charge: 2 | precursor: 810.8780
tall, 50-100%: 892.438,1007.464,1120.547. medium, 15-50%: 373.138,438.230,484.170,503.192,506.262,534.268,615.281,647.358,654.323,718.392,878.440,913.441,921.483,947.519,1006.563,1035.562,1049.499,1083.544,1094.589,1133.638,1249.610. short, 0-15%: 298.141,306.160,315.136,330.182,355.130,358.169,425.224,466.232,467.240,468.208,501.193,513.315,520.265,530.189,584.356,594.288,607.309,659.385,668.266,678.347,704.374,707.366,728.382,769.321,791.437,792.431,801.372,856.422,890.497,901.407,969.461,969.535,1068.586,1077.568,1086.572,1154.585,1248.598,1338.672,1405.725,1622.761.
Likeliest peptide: (+42.01)-SDQQLDC(+71.04)ALDLMR
Confidence: very strong, 99%
Modified residues: acetylation on the N-terminus and propionamide on C7 | Formula: C65H109N19O25S2 | Monoisotopic mass: 1619.7283 Da | Precursor mass error: +8.1 ppm | Cleavages seen: 8 of 12 | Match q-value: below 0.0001 | Taxon: Homo sapiens
What each peak is: {"306.160": "y2", "355.130": "b3-H2O", "373.138": "b3", "484.170": "b4-NH3", "501.193": "b4", "534.268": "y4", "647.358": "y5", "718.392": "y6", "892.438": "y7", "1007.464": "y8", "1120.547": "y9", "1248.598": "y10"}

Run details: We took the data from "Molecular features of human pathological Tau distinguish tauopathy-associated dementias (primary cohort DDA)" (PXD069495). Sample: Homo sapiens. Pathological Tau was isolated from post-mortem brains of people with different tauopathies (Alzheimer disease, familial AD, chronic traumatic encephalopathy, corticobasal degeneration, Pick's disease, progressive supranuclear palsy, dementia with Lewy bodies) and healthy controls to map disease-specific post-translational modifications. This subset holds data-dependent acquisition runs of sarkosyl-insoluble Tau fractions from Alzheimer disease and chronic traumatic encephalopathy cases. The sample: material: cerebral cortex; clinical group: Alzheimer disease; extract: sarkosyl-insoluble fraction. Proteins were proteolysed with trypsin. Source instrument: timsTOF Pro.